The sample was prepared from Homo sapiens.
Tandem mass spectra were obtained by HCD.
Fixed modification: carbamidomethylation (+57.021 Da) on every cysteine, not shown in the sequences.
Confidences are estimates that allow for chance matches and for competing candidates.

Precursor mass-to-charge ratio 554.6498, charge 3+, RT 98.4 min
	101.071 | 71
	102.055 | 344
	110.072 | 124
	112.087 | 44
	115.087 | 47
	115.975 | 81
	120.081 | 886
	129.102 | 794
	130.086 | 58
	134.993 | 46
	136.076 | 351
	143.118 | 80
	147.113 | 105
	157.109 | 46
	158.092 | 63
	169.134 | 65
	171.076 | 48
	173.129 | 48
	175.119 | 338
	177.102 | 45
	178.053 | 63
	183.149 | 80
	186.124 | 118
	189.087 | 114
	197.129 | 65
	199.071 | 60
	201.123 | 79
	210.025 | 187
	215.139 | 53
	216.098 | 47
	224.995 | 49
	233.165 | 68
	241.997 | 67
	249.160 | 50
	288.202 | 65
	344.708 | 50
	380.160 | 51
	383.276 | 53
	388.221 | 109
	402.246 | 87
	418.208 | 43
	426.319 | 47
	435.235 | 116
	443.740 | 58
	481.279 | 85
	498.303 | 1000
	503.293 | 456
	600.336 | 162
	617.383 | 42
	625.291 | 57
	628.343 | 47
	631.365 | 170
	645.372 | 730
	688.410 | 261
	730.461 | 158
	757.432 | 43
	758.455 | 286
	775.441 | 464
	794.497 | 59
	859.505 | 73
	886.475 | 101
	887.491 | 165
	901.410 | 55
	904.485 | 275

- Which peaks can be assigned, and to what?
  102.055 immonium E, 112.087 immonium R-NH3, 120.081 immonium F, 157.109 y1-H2O, 158.092 y1-NH3, 175.119 y1, 186.124 int GK, 216.098 int TN, 288.202 y2, 344.708 y6++, 383.276 b3, 388.221 y7++, 402.246 y3, 443.740 y8-H2O++, 481.279 b4-NH3, 498.303 b4, 503.293 y4, 628.343 b5-NH3, 645.372 b5, 688.410 y6, 730.461 a6, 757.432 y7-H2O, 758.455 b6, 775.441 y7, 859.505 a7, 886.475 y8-H2O, 887.491 b7, 904.485 y8

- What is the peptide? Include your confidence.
  1) RLIDFLESGKTNLR (near certain, 99%)

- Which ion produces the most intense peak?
  m/z 498.303 corresponds to b4, i.e. the first 4 residues (RLID), charge 1+.

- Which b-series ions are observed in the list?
  b3, b4, b5, b6 and b7.

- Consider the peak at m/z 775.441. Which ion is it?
  The ion observed at m/z 775.441 is y7. It represents the last 7 residues (SGKTNLR), charge 1+.